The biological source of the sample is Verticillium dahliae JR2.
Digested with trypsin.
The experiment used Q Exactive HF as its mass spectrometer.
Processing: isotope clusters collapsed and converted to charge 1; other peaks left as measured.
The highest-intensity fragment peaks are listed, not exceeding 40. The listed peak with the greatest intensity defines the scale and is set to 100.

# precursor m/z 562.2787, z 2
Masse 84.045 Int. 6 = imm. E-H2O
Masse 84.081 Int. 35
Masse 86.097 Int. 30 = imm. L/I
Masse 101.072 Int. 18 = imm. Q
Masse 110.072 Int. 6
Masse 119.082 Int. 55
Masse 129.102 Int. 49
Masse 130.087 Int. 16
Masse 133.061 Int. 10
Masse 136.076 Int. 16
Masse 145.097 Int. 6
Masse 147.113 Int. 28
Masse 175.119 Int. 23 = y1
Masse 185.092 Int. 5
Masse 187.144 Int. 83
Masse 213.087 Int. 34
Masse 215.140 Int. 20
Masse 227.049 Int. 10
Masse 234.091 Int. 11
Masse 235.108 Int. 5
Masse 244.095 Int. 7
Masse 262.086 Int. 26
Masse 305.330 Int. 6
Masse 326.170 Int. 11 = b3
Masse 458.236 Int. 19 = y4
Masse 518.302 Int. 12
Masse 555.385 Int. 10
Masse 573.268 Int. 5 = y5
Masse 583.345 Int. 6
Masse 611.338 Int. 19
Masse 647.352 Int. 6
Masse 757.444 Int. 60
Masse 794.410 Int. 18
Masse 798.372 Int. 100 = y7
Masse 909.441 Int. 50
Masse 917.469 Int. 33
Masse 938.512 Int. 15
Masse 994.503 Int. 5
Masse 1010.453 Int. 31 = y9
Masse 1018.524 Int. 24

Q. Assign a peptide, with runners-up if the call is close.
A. {"LPDPQDGPER": 0.90}